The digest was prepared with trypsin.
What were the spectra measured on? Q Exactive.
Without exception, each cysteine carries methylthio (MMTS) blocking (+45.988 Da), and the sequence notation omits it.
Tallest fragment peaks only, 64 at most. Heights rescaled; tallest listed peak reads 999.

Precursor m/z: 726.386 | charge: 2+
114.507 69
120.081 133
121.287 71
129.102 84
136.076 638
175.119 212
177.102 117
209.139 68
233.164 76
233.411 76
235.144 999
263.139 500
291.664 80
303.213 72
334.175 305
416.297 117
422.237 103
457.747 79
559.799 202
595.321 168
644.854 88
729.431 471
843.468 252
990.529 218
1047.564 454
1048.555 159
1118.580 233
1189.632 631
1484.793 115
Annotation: y1 +R (175.119), y2 +K (303.213), y3 +L (416.297), y6 +PTD (729.431), y7 +N (843.468), y7^2+ (422.237), y8 +F (990.529), y9 +G (1047.564), y10^2+ +A (559.799), y11 +A (1189.632), y11^2+ (595.321), y12^2+ +V (644.854), b2 +YV (263.139), b3 +A (334.175), a2 (235.144), F immonium (120.081), Y immonium (136.076)
Best match: YVAAGFNPTDLKR - firm, 99%
PTMs: none; Matched intensity: 82%; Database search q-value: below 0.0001; Stretches of unproven order: P8-D10